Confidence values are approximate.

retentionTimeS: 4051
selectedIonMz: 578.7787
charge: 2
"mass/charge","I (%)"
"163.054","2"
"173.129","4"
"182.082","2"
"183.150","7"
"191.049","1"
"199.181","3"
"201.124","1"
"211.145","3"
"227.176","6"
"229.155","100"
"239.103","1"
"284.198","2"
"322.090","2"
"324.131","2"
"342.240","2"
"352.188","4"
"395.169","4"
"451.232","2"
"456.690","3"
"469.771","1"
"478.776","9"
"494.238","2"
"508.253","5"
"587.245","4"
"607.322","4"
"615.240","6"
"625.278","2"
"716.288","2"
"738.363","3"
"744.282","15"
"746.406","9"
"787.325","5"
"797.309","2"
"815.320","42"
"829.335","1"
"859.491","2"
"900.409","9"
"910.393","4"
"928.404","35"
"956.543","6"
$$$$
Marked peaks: 163.054 a2, 191.049 b2, 211.145 y2-18, 229.155 y2, 322.090 b3, 324.131 internal GHE, 342.240 y3, 395.169 internal GHEA, 451.232 internal HEAL, 587.245 a6, 615.240 b6, 716.288 a7, 744.282 b7, 787.325 a8, 797.309 b8-18, 815.320 b8, 900.409 a9, 910.393 b9-18, 928.404 b9
Peptide candidates: {"SCMVGHEALPL": "99%"}
Modified residues: none | Mass error: +1.0 ppm | Share of listed intensity explained: 76% | Bond coverage: 6 of 10 | Observed mass: 1155.543 Da

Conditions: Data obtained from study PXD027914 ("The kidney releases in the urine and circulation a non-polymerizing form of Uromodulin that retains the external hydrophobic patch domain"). The sample was prepared from Homo sapiens. Sample conditions: method: Orbitrap Fusion Lumos, chymotrypsin digest, EThcD. Proteolysis: chymotrypsin. Fragmentation mode: HCD.